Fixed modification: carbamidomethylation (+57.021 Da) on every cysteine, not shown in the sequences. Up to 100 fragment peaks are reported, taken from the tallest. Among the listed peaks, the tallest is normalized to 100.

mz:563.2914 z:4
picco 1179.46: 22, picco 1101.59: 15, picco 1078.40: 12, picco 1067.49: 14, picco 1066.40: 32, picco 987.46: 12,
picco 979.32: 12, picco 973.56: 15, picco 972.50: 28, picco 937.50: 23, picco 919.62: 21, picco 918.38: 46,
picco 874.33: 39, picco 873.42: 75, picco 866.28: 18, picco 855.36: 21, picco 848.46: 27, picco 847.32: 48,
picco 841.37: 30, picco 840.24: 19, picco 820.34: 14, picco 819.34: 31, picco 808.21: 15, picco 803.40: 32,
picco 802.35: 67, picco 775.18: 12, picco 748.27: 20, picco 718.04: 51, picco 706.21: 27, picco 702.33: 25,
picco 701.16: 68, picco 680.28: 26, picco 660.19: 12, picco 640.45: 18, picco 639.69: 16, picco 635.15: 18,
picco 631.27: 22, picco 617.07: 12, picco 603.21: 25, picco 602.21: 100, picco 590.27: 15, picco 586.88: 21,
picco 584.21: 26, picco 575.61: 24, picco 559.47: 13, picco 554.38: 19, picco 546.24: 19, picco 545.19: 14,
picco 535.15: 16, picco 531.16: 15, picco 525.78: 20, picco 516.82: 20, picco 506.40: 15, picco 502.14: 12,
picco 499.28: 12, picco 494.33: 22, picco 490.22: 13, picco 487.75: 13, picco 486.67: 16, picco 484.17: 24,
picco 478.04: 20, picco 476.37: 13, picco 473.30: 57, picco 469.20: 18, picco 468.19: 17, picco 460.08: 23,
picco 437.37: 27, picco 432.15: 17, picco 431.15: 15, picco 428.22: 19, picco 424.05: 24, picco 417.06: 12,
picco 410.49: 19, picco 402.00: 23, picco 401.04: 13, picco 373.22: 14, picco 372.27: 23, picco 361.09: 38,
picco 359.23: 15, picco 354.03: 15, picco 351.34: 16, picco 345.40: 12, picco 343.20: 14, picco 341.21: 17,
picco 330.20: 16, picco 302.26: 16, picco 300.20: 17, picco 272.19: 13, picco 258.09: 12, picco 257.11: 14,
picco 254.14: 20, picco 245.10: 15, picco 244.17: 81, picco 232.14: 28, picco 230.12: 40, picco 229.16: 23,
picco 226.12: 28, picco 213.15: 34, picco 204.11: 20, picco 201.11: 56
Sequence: VLDRFSEACAEVATVETKPK
ID confidence: 99%
Elemental formula: C97H160N26O33S
Calculated monoisotopic mass: 2249.1362 Da
Intensity explained: 39%
Backbone bonds with an ion: 15 of 19
From protein: Translation initiation factor IF-3 (infC, P55872)
Protein positions: 137-156
Peak labels: 213.15: b2+, 244.17: y2+, 300.20: a3+, 372.27: y3+, 473.30: y4+, 484.17: b4+, 586.88: y11++, 602.21: y5+, 603.21: y5+ isotope, 631.27: b5+, 639.69: b11++, 701.16: y6+, 718.04: y19+++ or b6+, 802.35: y7+, 803.40: y7+ isotope, 847.32: b7+, 848.46: b7+ isotope, 873.42: y8+, 874.33: y8+ isotope, 918.38: b8+, 972.50: y9+, 973.56: y9+ isotope, 1078.40: b9+, 1101.59: y10+

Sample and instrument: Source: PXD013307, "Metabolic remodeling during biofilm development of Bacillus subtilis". The sample was prepared from Bacillus subtilis subsp. subtilis NCIB 3610 = ATCC 6051 = DSM 10. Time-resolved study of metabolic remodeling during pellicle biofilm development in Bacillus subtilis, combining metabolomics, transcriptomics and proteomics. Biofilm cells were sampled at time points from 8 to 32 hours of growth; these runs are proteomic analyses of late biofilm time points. Conditions of this sample: strain: NCIB 3610; material: pellicle biofilm cells; time: 28 h. The sample was digested using trypsin. The spectra were recorded with HCD fragmentation. Low-resolution MS/MS; allow 0.5 m/z on fragment masses.